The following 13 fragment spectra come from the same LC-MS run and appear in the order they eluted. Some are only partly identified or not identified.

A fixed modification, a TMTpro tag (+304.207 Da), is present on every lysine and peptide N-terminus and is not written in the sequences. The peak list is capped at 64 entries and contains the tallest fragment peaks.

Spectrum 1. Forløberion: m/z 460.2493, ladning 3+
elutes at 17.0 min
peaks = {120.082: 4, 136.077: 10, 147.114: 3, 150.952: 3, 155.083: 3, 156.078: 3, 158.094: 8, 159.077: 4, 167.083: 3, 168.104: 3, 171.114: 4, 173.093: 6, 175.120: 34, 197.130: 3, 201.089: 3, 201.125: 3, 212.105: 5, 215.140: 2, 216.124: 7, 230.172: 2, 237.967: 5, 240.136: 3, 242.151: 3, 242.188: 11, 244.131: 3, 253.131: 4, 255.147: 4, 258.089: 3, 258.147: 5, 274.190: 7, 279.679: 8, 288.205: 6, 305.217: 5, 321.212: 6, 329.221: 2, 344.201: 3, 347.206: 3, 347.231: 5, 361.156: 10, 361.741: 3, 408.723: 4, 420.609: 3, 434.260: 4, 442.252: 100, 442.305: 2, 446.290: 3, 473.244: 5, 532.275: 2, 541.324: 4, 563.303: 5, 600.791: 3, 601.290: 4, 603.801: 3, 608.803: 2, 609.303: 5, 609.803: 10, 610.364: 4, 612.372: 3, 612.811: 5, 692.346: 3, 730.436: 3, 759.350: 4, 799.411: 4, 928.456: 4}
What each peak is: 175.120 is y1; 288.205 is y2; 279.679 is y4^2+; 344.201 is y5^2+; 408.723 is y6^2+; 473.244 is y7^2+; 434.260 is b1; 563.303 is b2; 692.346 is b3; 158.094 is y1-NH3; 541.324 is y4-NH3; 799.411 is y6-NH3; 928.456 is y7-NH3; 305.217 is intact tag
Leading candidate: EEEENRLR, fairly confident, 95%
Mods: only the fixed ones
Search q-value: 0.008

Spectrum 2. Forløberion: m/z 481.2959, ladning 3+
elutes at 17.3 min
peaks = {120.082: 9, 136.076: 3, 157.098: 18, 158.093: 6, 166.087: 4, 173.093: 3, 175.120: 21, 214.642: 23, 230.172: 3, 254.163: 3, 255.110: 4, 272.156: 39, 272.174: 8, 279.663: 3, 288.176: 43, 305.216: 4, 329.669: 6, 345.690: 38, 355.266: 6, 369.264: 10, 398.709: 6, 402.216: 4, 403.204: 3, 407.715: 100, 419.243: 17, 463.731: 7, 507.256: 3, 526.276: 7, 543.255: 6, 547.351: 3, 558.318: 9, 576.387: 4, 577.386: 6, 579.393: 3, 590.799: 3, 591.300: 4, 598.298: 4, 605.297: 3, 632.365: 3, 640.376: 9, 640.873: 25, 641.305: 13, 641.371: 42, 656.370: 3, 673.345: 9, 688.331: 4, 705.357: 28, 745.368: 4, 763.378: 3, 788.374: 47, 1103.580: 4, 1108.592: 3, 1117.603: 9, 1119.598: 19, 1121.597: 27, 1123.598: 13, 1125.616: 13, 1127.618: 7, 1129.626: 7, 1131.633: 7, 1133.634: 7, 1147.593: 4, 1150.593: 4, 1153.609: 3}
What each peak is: 175.120 is y1; 507.256 is y5; 705.357 is y7; 369.264 is b1^2+; 547.351 is b5^2+; 158.093 is y1-NH3; 688.331 is y7-NH3; 305.216 is intact tag
Leading candidate: KPTASSSR, fairly confident, 90%
Mods: only the fixed ones
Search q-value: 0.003
Protein match: Arf-GAP with coiled-coil, ANK repeat and PH domain-containing protein (Acap3, Q6NXL5)
Location: 494-501

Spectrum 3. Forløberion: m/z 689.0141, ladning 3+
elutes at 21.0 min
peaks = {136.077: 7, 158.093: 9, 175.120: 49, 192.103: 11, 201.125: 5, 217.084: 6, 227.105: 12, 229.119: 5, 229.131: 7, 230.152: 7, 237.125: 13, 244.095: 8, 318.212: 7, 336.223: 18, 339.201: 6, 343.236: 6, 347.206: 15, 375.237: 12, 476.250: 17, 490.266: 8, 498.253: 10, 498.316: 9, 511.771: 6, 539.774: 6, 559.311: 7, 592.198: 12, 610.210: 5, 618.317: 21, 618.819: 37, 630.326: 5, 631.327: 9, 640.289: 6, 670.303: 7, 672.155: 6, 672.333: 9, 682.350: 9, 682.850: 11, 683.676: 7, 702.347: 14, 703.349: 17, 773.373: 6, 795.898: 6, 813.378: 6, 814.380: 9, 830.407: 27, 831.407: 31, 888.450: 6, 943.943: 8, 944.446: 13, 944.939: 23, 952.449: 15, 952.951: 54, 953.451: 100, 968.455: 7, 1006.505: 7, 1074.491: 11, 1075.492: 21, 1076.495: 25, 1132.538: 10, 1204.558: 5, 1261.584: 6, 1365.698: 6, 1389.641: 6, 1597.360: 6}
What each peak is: 175.120 is y1; 347.206 is y3; 476.250 is y4; 702.347 is y6; 830.407 is y7; 339.201 is b3^2+; 618.317 is b8^2+; 682.350 is b9^2+; 158.093 is y1-NH3; 229.131 is y2-NH3; 813.378 is y7-NH3; 682.850 is b9^2+ isotope
Leading candidate: SERQESVDQPEETAR, fairly confident, 90%
Mods: only the fixed ones
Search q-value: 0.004
Protein match: Spectrin beta chain (Sptbn4, Q8VIE5)
Location: 2245-2259

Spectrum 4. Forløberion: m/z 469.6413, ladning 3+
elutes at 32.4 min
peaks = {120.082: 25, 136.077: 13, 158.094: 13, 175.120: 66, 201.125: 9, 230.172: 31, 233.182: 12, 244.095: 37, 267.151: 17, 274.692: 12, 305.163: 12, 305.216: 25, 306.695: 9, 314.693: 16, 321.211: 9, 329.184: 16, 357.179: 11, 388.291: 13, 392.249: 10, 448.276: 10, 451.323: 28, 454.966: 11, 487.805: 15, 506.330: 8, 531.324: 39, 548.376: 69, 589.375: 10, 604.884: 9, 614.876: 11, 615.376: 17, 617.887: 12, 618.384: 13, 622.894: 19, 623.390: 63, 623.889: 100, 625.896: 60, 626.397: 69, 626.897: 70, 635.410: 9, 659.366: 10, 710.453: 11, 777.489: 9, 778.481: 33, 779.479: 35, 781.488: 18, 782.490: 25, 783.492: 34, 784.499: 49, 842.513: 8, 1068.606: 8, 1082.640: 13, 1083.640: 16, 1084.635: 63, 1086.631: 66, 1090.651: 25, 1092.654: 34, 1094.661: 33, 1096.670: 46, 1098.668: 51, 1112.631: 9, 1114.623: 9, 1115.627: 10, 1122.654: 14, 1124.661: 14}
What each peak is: 451.323 is y1; 548.376 is y2; 274.692 is y2^2+; 392.249 is b1; 531.324 is b2-NH3; 314.693 is b3-NH3^2+; 842.513 is b5-NH3; 305.216 is intact tag
Leading candidate: SRPLTPK, leaning, 75%; another sequence or form, doubtful, 25%

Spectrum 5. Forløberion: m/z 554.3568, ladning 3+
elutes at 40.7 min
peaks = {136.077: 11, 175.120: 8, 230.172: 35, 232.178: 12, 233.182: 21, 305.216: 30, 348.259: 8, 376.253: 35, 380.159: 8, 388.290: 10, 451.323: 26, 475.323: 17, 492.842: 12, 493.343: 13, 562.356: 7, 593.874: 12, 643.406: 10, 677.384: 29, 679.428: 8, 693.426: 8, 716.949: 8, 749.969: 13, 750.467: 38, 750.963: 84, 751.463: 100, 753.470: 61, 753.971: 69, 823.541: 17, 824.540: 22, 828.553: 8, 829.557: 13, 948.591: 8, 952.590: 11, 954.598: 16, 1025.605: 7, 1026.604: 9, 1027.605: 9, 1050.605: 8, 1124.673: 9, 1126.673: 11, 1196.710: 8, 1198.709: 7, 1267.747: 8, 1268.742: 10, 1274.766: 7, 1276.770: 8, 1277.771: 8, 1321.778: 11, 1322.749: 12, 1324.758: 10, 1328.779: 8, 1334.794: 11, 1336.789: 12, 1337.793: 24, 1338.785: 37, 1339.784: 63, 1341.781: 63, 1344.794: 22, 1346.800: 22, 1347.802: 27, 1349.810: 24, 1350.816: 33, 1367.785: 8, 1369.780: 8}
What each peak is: 451.323 is y1; 492.842 is y3^2+; 593.874 is y5^2+; 643.406 is y6^2+; 376.253 is b1; 475.323 is b2; 562.356 is b3; 677.384 is b4; 348.259 is a1; 305.216 is intact tag; 493.343 is y3^2+ isotope
Leading candidate: AVSDTKK, fairly confident, 90%
Mods: only the fixed ones
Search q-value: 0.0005

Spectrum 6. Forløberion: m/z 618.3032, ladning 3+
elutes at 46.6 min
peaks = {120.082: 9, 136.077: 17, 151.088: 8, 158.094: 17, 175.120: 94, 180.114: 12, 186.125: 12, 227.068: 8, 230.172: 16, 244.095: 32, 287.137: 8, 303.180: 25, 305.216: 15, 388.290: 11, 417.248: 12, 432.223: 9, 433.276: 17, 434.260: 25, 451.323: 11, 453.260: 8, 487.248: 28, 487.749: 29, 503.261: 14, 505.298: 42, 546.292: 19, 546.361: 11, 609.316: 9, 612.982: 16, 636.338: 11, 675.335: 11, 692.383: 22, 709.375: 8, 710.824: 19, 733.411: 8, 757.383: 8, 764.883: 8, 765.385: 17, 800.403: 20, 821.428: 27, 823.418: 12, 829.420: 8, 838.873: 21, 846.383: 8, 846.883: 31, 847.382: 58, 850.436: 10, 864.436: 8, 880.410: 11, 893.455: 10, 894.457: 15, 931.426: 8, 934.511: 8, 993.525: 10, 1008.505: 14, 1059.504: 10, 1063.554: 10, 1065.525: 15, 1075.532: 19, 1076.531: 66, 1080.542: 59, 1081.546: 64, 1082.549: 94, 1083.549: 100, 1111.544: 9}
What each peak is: 175.120 is y1; 303.180 is y3; 432.223 is y4; 503.261 is y5; 487.248 is y9^2+; 434.260 is b1; 505.298 is b2; 636.338 is b3; 765.385 is b4; 880.410 is b5; 158.094 is y1-NH3; 305.216 is intact tag; 487.749 is y9^2+ isotope
Leading candidate: EAMEDEANRAEAGR, fairly confident, 95%
Mods: only the fixed ones
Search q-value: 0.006
Protein match: Melanoma-associated antigen E1 (Magee1, Q6PCZ4)
Location: 896-909

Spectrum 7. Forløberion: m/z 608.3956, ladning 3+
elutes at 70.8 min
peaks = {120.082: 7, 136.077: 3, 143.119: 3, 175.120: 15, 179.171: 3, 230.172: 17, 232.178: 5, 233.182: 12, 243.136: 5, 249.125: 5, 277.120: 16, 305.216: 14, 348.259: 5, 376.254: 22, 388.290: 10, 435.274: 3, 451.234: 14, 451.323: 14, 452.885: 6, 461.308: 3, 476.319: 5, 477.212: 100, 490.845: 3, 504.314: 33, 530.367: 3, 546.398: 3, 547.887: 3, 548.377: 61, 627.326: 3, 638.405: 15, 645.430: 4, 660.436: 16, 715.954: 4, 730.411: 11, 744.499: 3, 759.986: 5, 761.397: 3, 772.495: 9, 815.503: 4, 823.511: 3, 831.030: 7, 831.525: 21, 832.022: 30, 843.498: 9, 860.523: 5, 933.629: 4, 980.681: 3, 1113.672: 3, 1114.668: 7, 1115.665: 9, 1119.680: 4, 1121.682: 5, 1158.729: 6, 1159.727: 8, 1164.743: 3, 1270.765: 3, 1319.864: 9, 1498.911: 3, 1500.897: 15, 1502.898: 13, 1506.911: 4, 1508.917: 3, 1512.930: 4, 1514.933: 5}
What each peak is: 451.323 is y1; 548.377 is y2; 980.681 is y3; 490.845 is y3^2+; 1319.864 is y6; 660.436 is y6^2+; 376.254 is b1; 504.314 is b2; 730.411 is b4; 843.498 is b5; 638.405 is b6^2+; 530.367 is y2-H2O; 715.954 is y7-NH3^2+; 348.259 is a1; 476.319 is a2; 815.503 is a5; 772.495 is int. PELK; 305.216 is intact tag
Leading candidate: AQPELKPK, confident, 99%
Mods: only the fixed ones
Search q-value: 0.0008
Protein match: Protein FAM193A (Fam193a, Q8CGI1)
Location: 1085-1092

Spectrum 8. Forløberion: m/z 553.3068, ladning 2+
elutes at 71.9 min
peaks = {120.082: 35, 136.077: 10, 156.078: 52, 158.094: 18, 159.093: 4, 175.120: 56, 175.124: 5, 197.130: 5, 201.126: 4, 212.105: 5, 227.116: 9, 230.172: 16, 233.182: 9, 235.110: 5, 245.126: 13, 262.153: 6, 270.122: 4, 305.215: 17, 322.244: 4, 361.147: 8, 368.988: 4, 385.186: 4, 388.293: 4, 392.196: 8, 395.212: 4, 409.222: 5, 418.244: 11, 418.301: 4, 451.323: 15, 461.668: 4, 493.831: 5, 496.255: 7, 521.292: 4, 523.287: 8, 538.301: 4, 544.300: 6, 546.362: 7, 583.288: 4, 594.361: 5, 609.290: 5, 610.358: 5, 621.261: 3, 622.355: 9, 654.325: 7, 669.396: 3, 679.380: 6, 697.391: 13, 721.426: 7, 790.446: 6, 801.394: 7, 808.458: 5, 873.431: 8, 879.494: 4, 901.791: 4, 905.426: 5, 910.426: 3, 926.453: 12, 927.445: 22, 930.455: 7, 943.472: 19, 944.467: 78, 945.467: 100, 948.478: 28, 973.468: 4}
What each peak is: 175.120 is y1; 262.153 is y2; 409.222 is y3; 496.255 is y4; 583.288 is y5; 654.325 is y6; 610.358 is b3; 697.391 is b4; 158.094 is y1-NH3; 245.126 is y2-NH3; 392.196 is y3-NH3; 679.380 is b4-H2O; 669.396 is a4; 544.300 is p-H2O^2+; 120.082 is Imm-F; 305.215 is intact tag
Leading candidate: FASSFSR, confident, 99%
Mods: only the fixed ones
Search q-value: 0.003
Protein match: Pleckstrin homology domain-containing family G member 3 (Plekhg3, Q4VAC9)
Location: 728-734

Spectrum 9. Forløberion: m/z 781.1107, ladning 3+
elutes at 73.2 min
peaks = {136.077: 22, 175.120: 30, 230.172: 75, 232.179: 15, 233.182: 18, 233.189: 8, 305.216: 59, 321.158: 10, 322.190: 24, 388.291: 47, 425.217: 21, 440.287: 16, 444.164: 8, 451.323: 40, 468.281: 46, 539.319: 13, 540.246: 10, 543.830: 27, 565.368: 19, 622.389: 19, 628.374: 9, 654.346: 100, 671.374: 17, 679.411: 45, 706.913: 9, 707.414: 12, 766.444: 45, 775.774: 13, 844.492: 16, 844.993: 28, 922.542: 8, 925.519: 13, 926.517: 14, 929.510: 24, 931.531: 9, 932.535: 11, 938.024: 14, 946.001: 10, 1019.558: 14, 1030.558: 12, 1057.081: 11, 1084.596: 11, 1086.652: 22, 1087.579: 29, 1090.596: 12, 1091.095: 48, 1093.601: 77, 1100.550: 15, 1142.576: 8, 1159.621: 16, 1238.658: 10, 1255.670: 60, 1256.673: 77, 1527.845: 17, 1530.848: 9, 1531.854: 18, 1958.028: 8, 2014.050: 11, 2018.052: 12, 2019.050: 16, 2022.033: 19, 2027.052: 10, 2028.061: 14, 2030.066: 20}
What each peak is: 451.323 is y1; 565.368 is y2; 622.389 is y3; 679.411 is y4; 766.444 is y5; 929.510 is y6; 1030.558 is y7; 1087.579 is y8; 1255.670 is y10; 844.492 is y11^2+; 468.281 is b1; 539.319 is b2; 654.346 is b3; 1086.652 is b4; 543.830 is b4^2+; 706.913 is b8^2+; 946.001 is b13^2+; 440.287 is a1; 136.077 is Imm-Y; 305.216 is intact tag; 707.414 is b8^2+ isotope; 844.993 is y11^2+ isotope; 1256.673 is y10 isotope
Leading candidate: YADKPAGTYSGGNK, confident, 99%
Mods: only the fixed ones
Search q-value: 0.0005
Protein match: ATP-binding cassette sub-family A member 2 (Abca2, P41234)
Location: 2179-2192

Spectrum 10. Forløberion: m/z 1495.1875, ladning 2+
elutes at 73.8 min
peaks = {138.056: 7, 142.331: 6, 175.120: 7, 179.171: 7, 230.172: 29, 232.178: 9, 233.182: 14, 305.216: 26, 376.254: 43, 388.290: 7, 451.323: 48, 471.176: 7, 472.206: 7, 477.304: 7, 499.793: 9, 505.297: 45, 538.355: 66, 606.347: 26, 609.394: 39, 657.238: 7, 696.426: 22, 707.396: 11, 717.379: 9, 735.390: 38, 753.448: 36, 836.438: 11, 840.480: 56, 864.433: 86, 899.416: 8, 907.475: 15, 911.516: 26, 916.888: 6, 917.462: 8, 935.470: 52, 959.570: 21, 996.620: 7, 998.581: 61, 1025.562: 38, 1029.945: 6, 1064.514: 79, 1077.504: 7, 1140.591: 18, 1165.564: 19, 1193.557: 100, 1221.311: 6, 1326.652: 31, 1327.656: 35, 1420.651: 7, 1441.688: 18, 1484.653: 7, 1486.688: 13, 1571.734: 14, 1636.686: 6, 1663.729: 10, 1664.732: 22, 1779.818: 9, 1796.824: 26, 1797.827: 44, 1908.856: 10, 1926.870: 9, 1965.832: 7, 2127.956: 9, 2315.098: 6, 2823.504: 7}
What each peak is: 451.323 is y1; 538.355 is y2; 609.394 is y3; 696.426 is y4; 753.448 is y5; 840.480 is y6; 911.516 is y7; 1025.562 is y8; 1140.591 is y9; 1326.652 is y11; 1441.688 is y12; 1796.824 is y15; 376.254 is b1; 505.297 is b2; 606.347 is b3; 735.390 is b4; 864.433 is b5; 935.470 is b6; 1064.514 is b7; 1193.557 is b8; 1663.729 is b12; 1908.856 is y16-NH3; 717.379 is b4-H2O; 917.462 is b6-H2O; 477.304 is a2; 707.396 is a4; 836.438 is a5; 907.475 is a6; 1165.564 is a8; 1486.688 is p-NH3^2+; 471.176 is int. PEED; 657.238 is int. PEEDGE; 305.216 is intact tag; 1327.656 is y11 isotope; 1797.827 is y15 isotope
Leading candidate: AETEEAEEPEEDGEDNASGSASK, confident, 99%
Mods: only the fixed ones
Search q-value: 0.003
Protein match: Microtubule-associated protein 1B (Map1b, P14873)
Location: 943-965

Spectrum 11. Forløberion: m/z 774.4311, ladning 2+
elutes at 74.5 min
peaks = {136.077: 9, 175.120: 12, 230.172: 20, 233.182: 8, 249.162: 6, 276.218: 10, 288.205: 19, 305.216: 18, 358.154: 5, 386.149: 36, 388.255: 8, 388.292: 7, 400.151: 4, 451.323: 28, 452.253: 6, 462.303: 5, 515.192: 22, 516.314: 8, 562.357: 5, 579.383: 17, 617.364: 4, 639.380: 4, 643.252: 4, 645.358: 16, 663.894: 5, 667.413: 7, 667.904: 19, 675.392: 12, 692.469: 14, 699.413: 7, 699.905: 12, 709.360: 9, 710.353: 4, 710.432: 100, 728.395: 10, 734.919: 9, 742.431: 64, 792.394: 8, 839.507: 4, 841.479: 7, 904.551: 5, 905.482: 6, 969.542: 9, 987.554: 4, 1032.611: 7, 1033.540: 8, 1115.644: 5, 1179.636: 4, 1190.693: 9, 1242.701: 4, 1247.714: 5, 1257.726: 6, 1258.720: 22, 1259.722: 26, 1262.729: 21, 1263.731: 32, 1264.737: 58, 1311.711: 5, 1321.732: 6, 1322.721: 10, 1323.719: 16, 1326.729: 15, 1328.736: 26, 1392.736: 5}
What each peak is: 451.323 is y1; 579.383 is y2; 692.469 is y3; 839.507 is y4; 452.253 is b1; 709.360 is b3; 562.357 is y2-NH3; 904.551 is y5-CH4SO; 1032.611 is y6-CH4SO; 516.314 is b2-CH4SO; 645.358 is b3-CH4SO; 792.394 is b4-CH4SO; 905.482 is b5-CH4SO; 1033.540 is b6-CH4SO; 742.431 is p-CH4SO^2+; 305.216 is intact tag
Leading candidate: M[+15.9949]QEM[+15.9949]LQK, fairly confident, 90%
Mods: oxidation on M1 and oxidation on M4
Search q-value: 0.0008
Protein match: Septin-5 (Septin5, Q9Z2Q6)
Location: 355-361

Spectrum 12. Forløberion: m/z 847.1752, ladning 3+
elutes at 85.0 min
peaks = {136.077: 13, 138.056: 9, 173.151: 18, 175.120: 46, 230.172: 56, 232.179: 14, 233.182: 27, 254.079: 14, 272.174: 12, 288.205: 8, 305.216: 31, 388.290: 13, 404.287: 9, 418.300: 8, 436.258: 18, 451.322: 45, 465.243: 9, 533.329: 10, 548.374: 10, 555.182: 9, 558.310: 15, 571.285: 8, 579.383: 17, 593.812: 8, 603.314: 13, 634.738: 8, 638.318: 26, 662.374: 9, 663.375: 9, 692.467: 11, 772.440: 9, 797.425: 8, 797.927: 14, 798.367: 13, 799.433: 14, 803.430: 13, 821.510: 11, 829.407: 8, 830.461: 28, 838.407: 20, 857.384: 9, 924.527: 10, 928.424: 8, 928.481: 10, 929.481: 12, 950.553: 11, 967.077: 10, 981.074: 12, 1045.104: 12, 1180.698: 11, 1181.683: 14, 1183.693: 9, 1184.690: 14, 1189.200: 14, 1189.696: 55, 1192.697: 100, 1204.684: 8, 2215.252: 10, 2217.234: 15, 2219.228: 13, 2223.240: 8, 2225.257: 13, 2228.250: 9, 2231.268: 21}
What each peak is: 451.322 is y1; 579.383 is y2; 692.467 is y3; 821.510 is y4; 950.553 is y5; 634.738 is y8^3+; 436.258 is b1; 638.318 is b3; 924.527 is b8^2+; 981.074 is b9^2+; 1045.104 is b10^2+; 305.216 is intact tag
Leading candidate: MSDSKKEELQK, confident, 99%
Mods: only the fixed ones
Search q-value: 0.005
Protein match: Endoplasmic reticulum resident protein 29 (Erp29, P57759)
Location: 234-244

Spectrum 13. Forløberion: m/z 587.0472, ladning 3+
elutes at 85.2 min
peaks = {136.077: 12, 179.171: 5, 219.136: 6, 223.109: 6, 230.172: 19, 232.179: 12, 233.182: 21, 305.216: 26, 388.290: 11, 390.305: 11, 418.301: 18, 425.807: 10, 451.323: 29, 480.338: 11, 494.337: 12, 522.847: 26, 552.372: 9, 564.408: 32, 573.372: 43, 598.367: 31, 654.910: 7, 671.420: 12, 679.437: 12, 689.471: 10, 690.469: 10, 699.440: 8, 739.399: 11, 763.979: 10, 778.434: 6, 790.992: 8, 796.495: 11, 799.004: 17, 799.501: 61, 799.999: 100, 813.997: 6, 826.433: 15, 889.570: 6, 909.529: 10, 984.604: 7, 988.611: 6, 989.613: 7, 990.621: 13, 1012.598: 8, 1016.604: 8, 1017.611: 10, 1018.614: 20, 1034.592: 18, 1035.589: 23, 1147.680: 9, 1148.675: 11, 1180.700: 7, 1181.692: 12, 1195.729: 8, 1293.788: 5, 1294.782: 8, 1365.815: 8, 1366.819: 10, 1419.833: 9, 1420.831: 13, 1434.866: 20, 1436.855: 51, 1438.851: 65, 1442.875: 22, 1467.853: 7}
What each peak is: 451.323 is y1; 564.408 is y2; 679.437 is y3; 909.529 is y5; 671.420 is y6^2+; 418.301 is b1; 425.807 is b2^2+; 1195.729 is b5; 598.367 is b5^2+; 654.910 is b6^2+; 390.305 is a1; 305.216 is intact tag
Leading candidate: IKTEDIK, confident, 98%
Mods: only the fixed ones
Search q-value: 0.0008
Protein match: DNA topoisomerase 1 (Top1, Q04750)
Location: 154-160

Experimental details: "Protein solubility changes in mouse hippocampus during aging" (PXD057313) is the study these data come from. The origin of the sample is Mus musculus. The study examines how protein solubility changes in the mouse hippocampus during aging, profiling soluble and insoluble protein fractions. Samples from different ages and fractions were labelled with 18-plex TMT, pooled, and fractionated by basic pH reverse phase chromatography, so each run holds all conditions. Sample details: run type: fraction series; material: hippocampus; fraction: 9. Proteins were cut into peptides with trypsin. The measurements used Orbitrap Exploris 480 as the mass spectrometer and HCD for fragmentation.